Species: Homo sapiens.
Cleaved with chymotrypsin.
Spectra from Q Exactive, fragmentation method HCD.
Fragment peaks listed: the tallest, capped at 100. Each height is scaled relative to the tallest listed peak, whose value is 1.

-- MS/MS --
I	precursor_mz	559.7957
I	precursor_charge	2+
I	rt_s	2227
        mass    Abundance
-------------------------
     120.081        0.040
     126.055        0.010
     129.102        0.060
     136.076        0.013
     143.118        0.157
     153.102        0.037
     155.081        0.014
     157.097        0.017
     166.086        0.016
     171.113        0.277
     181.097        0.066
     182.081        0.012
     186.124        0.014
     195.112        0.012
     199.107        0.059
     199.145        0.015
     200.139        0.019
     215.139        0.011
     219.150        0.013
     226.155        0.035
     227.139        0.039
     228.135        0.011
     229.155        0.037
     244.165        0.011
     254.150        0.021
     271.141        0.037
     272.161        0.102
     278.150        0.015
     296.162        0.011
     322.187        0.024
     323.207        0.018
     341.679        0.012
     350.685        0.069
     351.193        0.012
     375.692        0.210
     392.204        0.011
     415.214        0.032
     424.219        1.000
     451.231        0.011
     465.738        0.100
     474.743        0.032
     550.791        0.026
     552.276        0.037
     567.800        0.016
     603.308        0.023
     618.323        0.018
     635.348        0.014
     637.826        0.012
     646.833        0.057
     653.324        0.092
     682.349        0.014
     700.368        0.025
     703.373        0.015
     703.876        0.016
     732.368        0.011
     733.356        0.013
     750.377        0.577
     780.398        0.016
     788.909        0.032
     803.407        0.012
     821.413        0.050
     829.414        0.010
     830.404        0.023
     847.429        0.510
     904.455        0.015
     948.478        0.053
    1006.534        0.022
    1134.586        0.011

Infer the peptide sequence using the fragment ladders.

The precursor, m/z 559.7957 with charge state 2+, has neutral mass 1117.577 Da.

y fragments, read from the C-terminus, starting with one water and one proton (19.018):
y1 166.086: +147.068 = F
y2 322.187: +156.101 = R
y3 451.231: +129.044 = E
y4 552.276: +101.045 = T
y5 653.324: +101.048 = T
y6 750.377: +97.053 = P
y7 847.429: +97.052 = P
y8 948.478: +101.049 = T
Going from the last y ion to the whole peptide (MH+): 170.11 = perhaps A + V, or G + L/I (order unknown)

b-ion series, N-terminus onward, starting at 1.007 (a proton):
b2 171.113: +170.106 = perhaps A + V, or G + L/I (order unknown)
b3 272.161: +101.048 = T

These steps get as far as {170.106}TPPTTERF, leaving the gaps open.

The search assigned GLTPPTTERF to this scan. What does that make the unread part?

170.106: GL, 170.106 by calculation
Its calculated mass is 1117.577 Da, and the precursor gives 1117.577.

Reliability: confident
Identified fragments: imm. F at 120.08, a2 at 143.12, b2-H2O at 153.10, y1 at 166.09, b2 at 171.11, int(TP-H2O) at 181.10, int(PP) at 195.11, int(TP) at 199.11, int(LT) at 215.14, a3 at 244.17, b3-H2O at 254.15, b3 at 272.16, int(TPP-H2O) at 278.15, int(TPP) at 296.16, y2 at 322.19, y6++ at 375.69, y7-H2O++ at 415.21, y7++ at 424.22, y3 at 451.23, y8-H2O++ at 465.74, y8++ at 474.74, prec-H2O++ at 550.79, y4 at 552.28, y5 at 653.32, int(PPTTER) at 682.35, y6-H2O at 732.37, y6-NH3 at 733.36, y6 at 750.38, y7-H2O at 829.41, y7-NH3 at 830.40, y7 at 847.43, y8 at 948.48
Another precursor seems to contribute: VGNLGTGAGKGELERAF, 3+, precursor 559.30. Ions: b2 at 157.10, b3 at 271.14, y5 at 635.35, y7 at 821.41, y9 at 1006.53, y11 at 1134.59